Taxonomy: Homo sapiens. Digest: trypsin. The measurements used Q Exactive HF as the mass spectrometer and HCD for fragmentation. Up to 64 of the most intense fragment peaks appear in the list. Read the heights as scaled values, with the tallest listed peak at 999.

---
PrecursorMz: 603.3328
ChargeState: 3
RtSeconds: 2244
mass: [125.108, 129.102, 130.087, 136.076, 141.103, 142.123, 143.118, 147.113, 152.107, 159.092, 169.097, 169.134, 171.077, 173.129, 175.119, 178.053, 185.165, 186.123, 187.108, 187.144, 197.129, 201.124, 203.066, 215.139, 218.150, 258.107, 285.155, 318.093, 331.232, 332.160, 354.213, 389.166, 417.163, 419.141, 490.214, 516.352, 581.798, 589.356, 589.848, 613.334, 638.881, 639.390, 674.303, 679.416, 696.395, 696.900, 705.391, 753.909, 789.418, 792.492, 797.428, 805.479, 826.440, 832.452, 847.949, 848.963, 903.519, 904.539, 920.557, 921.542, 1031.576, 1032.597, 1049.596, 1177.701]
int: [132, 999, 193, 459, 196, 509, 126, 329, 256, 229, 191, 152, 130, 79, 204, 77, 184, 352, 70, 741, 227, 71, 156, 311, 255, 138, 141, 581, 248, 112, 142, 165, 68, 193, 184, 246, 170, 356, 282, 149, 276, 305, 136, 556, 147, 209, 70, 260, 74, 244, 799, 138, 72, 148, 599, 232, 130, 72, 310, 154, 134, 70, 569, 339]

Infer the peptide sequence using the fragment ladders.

With a charge of 3+, the precursor at m/z 603.3328 amounts to 1806.977 Da as a neutral molecule.

y ladder, starting at 19.018 for water plus a proton, read from the C-terminus:
y1 147.113: +128.095 = K
y2 218.150: +71.037 = A
y3 331.232: +113.082 = L/I
y4 516.352: +185.120 = K(+57.02)
y5 679.416: +163.064 = Y
y6 792.492: +113.076 = L/I
y7 920.557: +128.065 = Q
y8 1049.596: +129.039 = E
y9 1177.701: +128.105 = K
From the last y ion up to MH+: 630.28 = a gap, not read here

These singly charged ions give only part of the sequence: <630.28>KEQLYK[Carbamidomethyl]LAK. L = Leu or Ile.

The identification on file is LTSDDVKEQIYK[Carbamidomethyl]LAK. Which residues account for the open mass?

630.28: LTSDDV, 630.286 by calculation
Its calculated mass is 1806.973 Da, and the precursor gives 1806.977.

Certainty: 90%
Assigned peaks: 129.102 -> y1-H2O | 130.087 -> y1-NH3 | 136.076 -> imm. Y | 147.113 -> y1 | 187.144 -> a2 | 197.129 -> b2-H2O | 201.124 -> y2-NH3 | 203.066 -> internal-SD | 215.139 -> b2 | 218.150 -> y2 | 258.107 -> internal-EQ | 318.093 -> internal-SDD | 331.232 -> y3 | 417.163 -> internal-SDDV | 419.141 -> internal-TSDD | 516.352 -> y4 | 589.356 -> y9++ | 638.881 -> y10++ | 679.416 -> y5 | 696.395 -> y11++ | 696.900 -> y11++ iso1 | 753.909 -> y12++ | 792.492 -> y6 | 797.428 -> y13++ | 847.949 -> y14++ | 903.519 -> y7-NH3 | 920.557 -> y7 | 1031.576 -> y8-H2O | 1049.596 -> y8 | 1177.701 -> y9